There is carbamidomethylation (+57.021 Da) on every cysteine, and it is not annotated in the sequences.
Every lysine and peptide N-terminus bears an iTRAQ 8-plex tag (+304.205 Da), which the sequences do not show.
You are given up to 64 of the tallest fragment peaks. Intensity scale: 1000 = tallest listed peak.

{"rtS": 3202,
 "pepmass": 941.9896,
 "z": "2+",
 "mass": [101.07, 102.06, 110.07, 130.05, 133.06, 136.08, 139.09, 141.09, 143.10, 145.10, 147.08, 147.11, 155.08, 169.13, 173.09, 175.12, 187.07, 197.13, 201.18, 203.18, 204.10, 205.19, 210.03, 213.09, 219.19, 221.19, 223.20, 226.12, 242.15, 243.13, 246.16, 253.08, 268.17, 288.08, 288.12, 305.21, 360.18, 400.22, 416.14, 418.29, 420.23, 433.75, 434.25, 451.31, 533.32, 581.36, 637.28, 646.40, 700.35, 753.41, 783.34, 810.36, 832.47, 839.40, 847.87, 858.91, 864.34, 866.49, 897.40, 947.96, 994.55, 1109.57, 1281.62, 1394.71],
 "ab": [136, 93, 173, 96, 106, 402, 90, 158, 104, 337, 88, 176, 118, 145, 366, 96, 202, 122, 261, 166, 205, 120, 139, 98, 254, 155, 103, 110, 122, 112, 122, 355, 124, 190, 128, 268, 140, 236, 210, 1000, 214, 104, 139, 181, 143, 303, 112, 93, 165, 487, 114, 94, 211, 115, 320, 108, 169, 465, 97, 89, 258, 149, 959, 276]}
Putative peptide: IYGDIQDGDLLATAN (prob. 99%)
Modified residues: only the fixed ones
Precursor neutral mass: 1881.965 Da
Specificity: one end was not made by the enzyme
Peak assignments: y1+ +N = 133.06; y2+ +A = 204.10; b1+ +I = 418.29; b2+ +Y = 581.36; b4+ +GD = 753.41; b5+ +I = 866.49; b6+ +Q = 994.55; b7+ +D = 1109.57; b9+ +GD = 1281.62; b10+ +L = 1394.71; y2-NH3+ = 187.07; y3-NH3+ = 288.12; y7-NH3+ = 700.35; DGD internal = 288.08; QDGD internal = 416.14; imm Q = 101.07; imm Y = 136.08

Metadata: The biological material was derived from Penaeus vannamei. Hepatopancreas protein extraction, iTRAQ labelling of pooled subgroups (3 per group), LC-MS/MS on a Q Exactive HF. Recorded for this sample: material: hepatopancreas; treatment: white spot syndrome virus infection; time: 12 h post infection. The enzyme used for digestion was trypsin. Tandem mass spectra were obtained on Q Exactive HF.